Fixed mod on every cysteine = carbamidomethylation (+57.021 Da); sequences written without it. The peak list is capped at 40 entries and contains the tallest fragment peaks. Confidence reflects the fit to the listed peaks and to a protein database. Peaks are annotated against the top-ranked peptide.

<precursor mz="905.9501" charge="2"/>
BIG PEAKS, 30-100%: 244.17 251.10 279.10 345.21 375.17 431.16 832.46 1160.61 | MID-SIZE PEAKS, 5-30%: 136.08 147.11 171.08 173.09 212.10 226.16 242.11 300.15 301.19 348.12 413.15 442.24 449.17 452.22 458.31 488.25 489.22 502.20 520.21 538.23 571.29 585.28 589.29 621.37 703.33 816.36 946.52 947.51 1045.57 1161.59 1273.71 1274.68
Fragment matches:
mz,ion
136.08,immonium Y
147.11,y1
173.09,int. TA
212.10,int. NP
226.16,y2-18
244.17,y2
251.10,a2
279.10,b2
300.15,int. AID
345.21,y3
348.12,b3-18
375.17,int. PNY
449.17,b4-18
488.25,int. PNYI
520.21,b5-18
621.37,y5
832.46,y7
1045.57,y9
Putative peptide: DYSTAIDVNPNYITPK (near certain, 99%)
Modifications: none | Bond coverage: 7 of 15 | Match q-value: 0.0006

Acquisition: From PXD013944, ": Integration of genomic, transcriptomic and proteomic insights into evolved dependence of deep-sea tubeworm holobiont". Conditions of this sample: organism: Paraescarpia echinospica with endosymbiont; material: trophosome; setting: deep-sea cold seep. Protease used: trypsin. Spectrometer: LTQ Orbitrap.